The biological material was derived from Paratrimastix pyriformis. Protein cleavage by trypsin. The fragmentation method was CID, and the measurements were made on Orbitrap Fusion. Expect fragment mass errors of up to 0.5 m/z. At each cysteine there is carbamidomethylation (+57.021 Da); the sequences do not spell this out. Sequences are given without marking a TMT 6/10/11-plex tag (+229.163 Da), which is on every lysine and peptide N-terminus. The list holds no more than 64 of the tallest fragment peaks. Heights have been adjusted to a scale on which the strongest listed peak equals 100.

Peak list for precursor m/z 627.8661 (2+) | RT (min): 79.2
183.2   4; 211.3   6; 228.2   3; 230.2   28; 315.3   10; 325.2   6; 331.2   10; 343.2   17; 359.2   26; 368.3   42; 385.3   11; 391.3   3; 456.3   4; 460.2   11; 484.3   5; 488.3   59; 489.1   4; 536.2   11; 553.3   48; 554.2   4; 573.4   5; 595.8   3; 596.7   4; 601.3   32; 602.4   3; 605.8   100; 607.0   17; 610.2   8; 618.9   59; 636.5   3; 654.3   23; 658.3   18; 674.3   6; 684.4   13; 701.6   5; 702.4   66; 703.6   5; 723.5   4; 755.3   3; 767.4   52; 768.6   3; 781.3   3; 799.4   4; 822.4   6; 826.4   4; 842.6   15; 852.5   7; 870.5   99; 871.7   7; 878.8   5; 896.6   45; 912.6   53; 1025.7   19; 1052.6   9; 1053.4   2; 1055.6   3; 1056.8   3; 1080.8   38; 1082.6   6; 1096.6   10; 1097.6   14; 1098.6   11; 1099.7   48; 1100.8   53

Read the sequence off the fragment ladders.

Precursor neutral mass is 1253.718 Da (m/z 627.8661, charge state 2+).

y ions in order from the C-terminus, measured from water plus a proton (19.018):
y? 385.3: +366.3 = a gap, not read here
y? 456.3: +71.0 = A
y? 553.3: +97.0 = P
y? 654.3: +101.0 = T
y? 767.4: +113.1 = L/I
y? 896.6: +129.2 = E
Delta (MH+ - last y): 358.1 = E with the terminal +229.16

The b series is read from the N-terminus and starts from a proton (1.007):
b1 359.2: +358.2 = E with the terminal +229.16
b2 488.3: +129.1 = E
b3 601.3: +113.0 = L/I
b4 702.4: +101.1 = T
b5 799.4: +97.0 = P
b6 870.5: +71.1 = A
Gap from the last b ion to MH+ - H2O: 366.2 = a gap, not read here

Putting the steps together: EELTPA(366.3 Da). This is not a full sequence. Mass does not tell L from I, so L stands for either.

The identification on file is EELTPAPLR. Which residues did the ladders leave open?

PLR weighs 366.238, for the gap of 366.3.
Peptide mass: 1253.718 Da (calculated).

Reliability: 99%
Ion assignments: 385.3 is y3+, 456.3 is y4+, 553.3 is y5+, 654.3 is y6+, 767.4 is y7+, 896.6 is y8+, 359.2 is b1+, 488.3 is b2+, 601.3 is b3+, 702.4 is b4+, 799.4 is b5+, 870.5 is b6+, 368.3 is y3-NH3+, 636.5 is y6-H2O+, 684.4 is b4-H2O+, 852.5 is b6-H2O+, 331.2 is a1+, 460.2 is a2+, 573.4 is a3+, 618.9 is precursor-H2O++, 489.1 is b2+ isotope, 554.2 is y5+ isotope, 602.4 is b3+ isotope, 703.6 is b4+ isotope, 768.6 is y7+ isotope, 871.7 is b6+ isotope